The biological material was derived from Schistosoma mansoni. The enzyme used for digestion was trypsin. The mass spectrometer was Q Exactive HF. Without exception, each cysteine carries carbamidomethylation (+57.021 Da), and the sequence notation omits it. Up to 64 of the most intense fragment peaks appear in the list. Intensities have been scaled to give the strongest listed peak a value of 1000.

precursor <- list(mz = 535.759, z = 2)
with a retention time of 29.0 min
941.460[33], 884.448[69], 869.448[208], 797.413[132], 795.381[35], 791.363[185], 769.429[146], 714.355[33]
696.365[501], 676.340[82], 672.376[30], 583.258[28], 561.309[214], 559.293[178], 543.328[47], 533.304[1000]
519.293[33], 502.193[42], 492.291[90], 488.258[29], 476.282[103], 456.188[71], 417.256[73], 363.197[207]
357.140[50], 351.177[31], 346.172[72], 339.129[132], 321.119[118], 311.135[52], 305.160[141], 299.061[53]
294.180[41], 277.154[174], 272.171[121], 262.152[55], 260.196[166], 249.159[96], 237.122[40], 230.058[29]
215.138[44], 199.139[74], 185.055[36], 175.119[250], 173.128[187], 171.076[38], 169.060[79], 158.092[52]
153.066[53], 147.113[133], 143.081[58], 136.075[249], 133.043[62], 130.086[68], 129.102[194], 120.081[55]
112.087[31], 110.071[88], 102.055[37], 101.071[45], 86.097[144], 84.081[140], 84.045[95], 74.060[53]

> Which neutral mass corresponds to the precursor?
1069.503 Da; that is (m/z − 1.00728) times 2.

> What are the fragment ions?
y1 +R 175.119, y2 +S 262.152, y3 +T 363.197, y4 +I 476.282, y5 +G 533.304, y6 +Y 696.365, y7 +T 797.413, y8 +S 884.448, y9 +G 941.460, y1-NH3 158.092, y3-NH3 346.172, b2-H2O 169.060, b4-H2O 357.140, b8-H2O 791.363, a1 102.055, internal-IT 215.138, T immonium 74.060, E-H2O immonium 84.045, L/I immonium 86.097, R-NH3 immonium 112.087, Y immonium 136.075

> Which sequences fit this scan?
EGSTYGITSR
Estimated confidence: 99%
Apparently also in the isolation window: GVHGLSYVDDGSGGKR (3+, m/z 535.26): b4 351.177, y4 417.256, y6 561.309, y7 676.340, b7 714.355